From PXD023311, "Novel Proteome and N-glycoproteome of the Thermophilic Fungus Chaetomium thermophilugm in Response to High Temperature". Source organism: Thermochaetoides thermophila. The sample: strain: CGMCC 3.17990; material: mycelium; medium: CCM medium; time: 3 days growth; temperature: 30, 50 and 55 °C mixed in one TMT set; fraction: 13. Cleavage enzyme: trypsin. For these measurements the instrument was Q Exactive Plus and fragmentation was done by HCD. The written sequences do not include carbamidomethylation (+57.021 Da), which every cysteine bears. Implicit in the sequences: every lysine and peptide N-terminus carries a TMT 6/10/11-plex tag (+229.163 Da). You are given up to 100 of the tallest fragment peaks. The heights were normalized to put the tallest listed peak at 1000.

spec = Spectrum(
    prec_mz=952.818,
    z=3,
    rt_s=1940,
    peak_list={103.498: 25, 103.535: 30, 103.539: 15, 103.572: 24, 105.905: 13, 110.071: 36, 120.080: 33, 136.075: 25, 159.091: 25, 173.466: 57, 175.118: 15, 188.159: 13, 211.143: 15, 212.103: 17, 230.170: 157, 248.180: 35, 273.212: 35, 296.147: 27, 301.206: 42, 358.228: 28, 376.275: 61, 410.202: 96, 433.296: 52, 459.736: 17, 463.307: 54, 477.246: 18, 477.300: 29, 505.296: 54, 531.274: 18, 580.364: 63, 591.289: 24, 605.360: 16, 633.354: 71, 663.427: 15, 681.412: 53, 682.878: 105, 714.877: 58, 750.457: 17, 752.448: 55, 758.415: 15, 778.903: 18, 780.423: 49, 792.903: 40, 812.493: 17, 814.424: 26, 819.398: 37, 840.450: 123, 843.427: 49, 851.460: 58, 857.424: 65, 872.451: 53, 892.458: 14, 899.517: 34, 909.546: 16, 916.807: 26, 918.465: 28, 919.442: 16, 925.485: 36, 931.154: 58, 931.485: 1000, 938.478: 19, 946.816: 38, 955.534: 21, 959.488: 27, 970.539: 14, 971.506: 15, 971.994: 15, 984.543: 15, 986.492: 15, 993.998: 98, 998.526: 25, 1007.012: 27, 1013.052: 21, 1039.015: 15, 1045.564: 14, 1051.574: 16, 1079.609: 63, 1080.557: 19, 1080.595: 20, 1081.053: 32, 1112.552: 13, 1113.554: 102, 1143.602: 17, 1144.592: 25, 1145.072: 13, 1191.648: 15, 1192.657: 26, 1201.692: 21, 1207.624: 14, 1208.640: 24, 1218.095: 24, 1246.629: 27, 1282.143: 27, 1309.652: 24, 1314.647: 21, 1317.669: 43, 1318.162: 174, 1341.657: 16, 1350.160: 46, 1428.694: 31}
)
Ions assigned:
  376.275 y1 +K
  433.296 y2 +G
  580.364 y3 +F
  681.412 y4 +T
  752.448 y5 +A
  899.517 y6 +F
  1143.602 y8 +PM[Oxidation]
  714.877 y10 2+ +RE
  872.451 y13 2+ +TVD
  1039.015 y16 2+ +AFD
  1112.552 y17 2+ +F
  301.206 b1 +A
  358.228 b2 +G
  505.296 b3 +F
  633.354 b4 +Q
  780.423 b5 +F
  851.460 b6 +A
  998.526 b7 +F
  1113.554 b8 +D
  1428.694 b11 +TVD
  792.903 b12 2+ +R
  857.424 b13 2+ +E
  1079.609 y8-CH4SO
  682.878 y10-CH4SO 2+
  840.450 y13-CH4SO 2+
  1007.012 y16-CH4SO 2+
  1080.557 y17-CH4SO 2+
  273.212 a1
  477.300 a3
  605.360 a4
  970.539 a7
  931.485 parent-CH4SO 3+
  946.816 parent-H2O 3+
  120.080 Imm-F
  230.170 intact tag
  1081.053 y17-CH4SO 2+ 13C
Candidate sequences:
* AGFQFAFDTVDREPM[Oxidation]FATFGK (prob. 99%)
PTMs: oxidation on M15 | Monoisotopic mass: 2855.4358 Da | Intensity explained: 60% | Bond coverage: 17 of 20 | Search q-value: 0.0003 | Protein match: O-methyltransferase C-terminal domain-containing protein (CTHT_0014040, G0S1L6) | Stretches of unproven order: T9-D11, P14-M15